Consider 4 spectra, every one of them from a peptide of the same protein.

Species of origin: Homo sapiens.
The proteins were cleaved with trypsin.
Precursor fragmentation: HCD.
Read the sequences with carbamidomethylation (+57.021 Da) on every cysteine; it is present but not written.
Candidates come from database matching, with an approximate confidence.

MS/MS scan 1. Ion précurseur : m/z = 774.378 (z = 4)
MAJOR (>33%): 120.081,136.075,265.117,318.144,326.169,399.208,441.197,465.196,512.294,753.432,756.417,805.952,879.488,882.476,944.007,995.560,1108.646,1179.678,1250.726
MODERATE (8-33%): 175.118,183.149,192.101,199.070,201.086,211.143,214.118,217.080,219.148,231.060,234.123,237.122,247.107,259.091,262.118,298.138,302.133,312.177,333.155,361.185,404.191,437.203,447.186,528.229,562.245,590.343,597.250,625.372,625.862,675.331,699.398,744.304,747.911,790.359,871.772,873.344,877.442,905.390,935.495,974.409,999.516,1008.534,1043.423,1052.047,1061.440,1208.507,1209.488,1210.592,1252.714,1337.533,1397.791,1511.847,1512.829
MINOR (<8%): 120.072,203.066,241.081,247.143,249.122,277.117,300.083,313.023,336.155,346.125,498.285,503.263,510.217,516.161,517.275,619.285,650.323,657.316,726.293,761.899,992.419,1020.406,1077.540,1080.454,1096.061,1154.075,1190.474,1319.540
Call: YTAEPIDDSSEEFVNFAAILEQILSHR (almost certain)
Ion assignments:
mz,ion
175.118,y1
312.177,y2
399.208,y3
512.294,y4
625.372,y5
753.432,y6
882.476,y7
995.560,y8
498.285,y8++
1108.646,y9
1179.678,y10
590.343,y10++
1250.726,y11
625.862,y11++
1397.791,y12
699.398,y12++
1511.847,y13
756.417,y13++
805.952,y14++
879.488,y15++
944.007,y16++
1008.534,y17++
1052.047,y18++
1210.592,y21++
877.442,y23+++
265.117,b2
336.155,b3
465.196,b4
562.245,b5
675.331,b6
790.359,b7
905.390,b8
992.419,b9
1208.507,b11
1337.533,b12
747.911,y13-NH3++
935.495,y16-NH3++
999.516,y17-H2O++
247.107,b2-H2O
318.144,b3-H2O
447.186,b4-H2O
657.316,b6-H2O
974.409,b9-H2O
1061.440,b10-H2O
1190.474,b11-H2O
1319.540,b12-H2O
237.122,a2
437.203,a4
183.149,internal PI-CO
199.070,internal SE-H2O
201.086,internal AE
203.066,internal DS
211.143,internal PI
214.118,internal VN
217.080,internal SE
219.148,internal FV-CO
231.060,internal DD
234.123,internal NF-CO
241.081,internal EE-H2O
247.143,internal FV
249.122,internal EF-CO
259.091,internal EE
262.118,internal NF
277.117,internal EF
298.138,internal AEP
302.133,internal TAE
326.169,internal PID
333.155,internal NFA
346.125,internal SEE
361.185,internal FVN
404.191,internal NFAA
441.197,internal PIDD
528.229,internal PIDDS
120.081,F immonium
136.075,Y immonium

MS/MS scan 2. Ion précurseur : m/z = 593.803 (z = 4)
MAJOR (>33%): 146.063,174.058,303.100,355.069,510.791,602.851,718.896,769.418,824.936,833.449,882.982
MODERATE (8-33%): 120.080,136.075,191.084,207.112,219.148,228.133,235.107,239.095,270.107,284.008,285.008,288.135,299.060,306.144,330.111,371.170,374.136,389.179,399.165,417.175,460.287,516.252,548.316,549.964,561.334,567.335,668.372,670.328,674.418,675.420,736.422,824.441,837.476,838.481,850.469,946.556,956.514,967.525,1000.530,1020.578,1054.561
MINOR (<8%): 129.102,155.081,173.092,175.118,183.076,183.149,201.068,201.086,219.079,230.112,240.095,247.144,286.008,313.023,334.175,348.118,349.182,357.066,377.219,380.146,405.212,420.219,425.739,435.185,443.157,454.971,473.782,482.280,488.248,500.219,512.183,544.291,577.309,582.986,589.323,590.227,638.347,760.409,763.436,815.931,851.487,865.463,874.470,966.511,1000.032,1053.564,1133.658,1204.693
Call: [Acetyl]-MEASFVQTTMALGLSSKKASSR (almost certain)
Ion assignments:
mz,ion
175.118,y1
349.182,y3
420.219,y4
548.316,y5
763.436,y7
850.469,y8
425.739,y8++
482.280,y9++
1020.578,y10
510.791,y10++
1133.658,y11
567.335,y11++
1204.693,y12
602.851,y12++
668.372,y13++
718.896,y14++
769.418,y15++
833.449,y16++
882.982,y17++
956.514,y18++
1000.032,y19++
174.058,b1
303.100,b2
374.136,b3
760.409,y15-H2O++
824.441,y16-H2O++
824.936,y16-NH3++
874.470,y17-NH3++
443.157,b4-H2O
590.227,b5-H2O
146.063,a1
173.092,internal EA-CO
183.076,internal EA-H2O
201.086,internal EA
207.112,internal SF-CO
219.148,internal FV-CO
228.133,internal VQ
230.112,internal QT
235.107,internal SF
247.144,internal FV
288.135,internal ASF-H2O
306.144,internal ASF
334.175,internal SFV
405.212,internal ASFV
435.185,internal EASF
120.080,F immonium
1000.530,y19++ 13C
Probable second peptide in the scan: MSEYITTALR (2+, m/z 592.80): b2 219.079, b3 348.118, y4 460.287, y5 561.334, y6 674.418, y7 837.476

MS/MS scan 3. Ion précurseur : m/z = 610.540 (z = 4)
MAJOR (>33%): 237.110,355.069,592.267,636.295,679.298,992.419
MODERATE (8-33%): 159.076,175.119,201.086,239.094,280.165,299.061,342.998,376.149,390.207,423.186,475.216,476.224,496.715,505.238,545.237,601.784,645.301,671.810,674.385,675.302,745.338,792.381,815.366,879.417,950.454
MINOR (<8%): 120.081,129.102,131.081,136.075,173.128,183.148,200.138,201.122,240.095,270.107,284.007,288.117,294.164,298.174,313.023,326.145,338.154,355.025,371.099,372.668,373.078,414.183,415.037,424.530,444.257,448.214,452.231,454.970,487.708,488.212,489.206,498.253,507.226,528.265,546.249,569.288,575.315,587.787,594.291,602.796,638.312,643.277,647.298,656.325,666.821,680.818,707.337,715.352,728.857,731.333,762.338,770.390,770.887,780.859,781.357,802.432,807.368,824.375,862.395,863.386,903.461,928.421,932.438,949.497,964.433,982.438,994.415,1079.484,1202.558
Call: RHSFM[Oxidation]STEPLSAEASLSSDSQR (highly likely)
Ion assignments:
mz,ion
175.119,y1
390.207,y3
505.238,y4
592.267,y5
679.298,y6
792.381,y7
879.417,y8
950.454,y9
1079.484,y10
294.164,b2
528.265,b4
675.302,b5
338.154,b5++
762.338,b6
863.386,b7
992.419,b8
496.715,b8++
545.237,b9++
1202.558,b10
601.784,b10++
645.301,b11++
680.818,b12++
745.338,b13++
780.859,b14++
824.375,b15++
488.212,y4-NH3
862.395,y8-NH3
932.438,y9-H2O
666.821,y13-H2O++
715.352,y14-H2O++
372.668,b6-H2O++
423.186,b7-H2O++
928.421,b8-CH4SO
487.708,b8-H2O++
636.295,b11-H2O++
671.810,b12-H2O++
815.366,b15-H2O++
964.433,a8
131.081,internal SA-CO
159.076,internal SA
173.128,internal LS-CO
201.086,internal AE
201.122,internal LS
270.107,internal SAE-H2O
280.165,internal PLS-H2O
288.117,internal SAE
298.174,internal PLS
498.253,internal PLSAE
569.288,internal PLSAEA
120.081,F immonium
781.357,b14++ 13C

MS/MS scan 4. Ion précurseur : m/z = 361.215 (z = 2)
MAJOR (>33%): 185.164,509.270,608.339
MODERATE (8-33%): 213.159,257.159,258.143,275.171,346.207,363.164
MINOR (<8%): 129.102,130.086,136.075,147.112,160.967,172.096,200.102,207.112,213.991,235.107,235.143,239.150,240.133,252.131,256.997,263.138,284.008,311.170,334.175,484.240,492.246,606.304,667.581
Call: IVYAQK (almost certain)
Ion assignments:
mz,ion
147.112,y1
275.171,y2
346.207,y3
509.270,y4
608.339,y5
213.159,b2
129.102,y1-H2O
130.086,y1-NH3
257.159,y2-H2O
258.143,y2-NH3
492.246,y4-NH3
185.164,a2
200.102,internal AQ
207.112,internal YA-CO
235.107,internal YA
235.143,internal VY-CO
263.138,internal VY
334.175,internal VYA
363.164,internal YAQ
136.075,Y immonium

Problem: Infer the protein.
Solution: RUN domain-containing protein 3A (RUNDC3A, Q59EK9).

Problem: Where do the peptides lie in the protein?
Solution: MEASFVQTTMALGLSSKKASSR (1-22), YTAEPIDDSSEEFVNFAAILEQILSHR (46-72), IVYAQK (260-265), RHSFMSTEPLSAEASLSSDSQR (364-385).

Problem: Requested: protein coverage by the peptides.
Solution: 77 out of 446 residues (17%).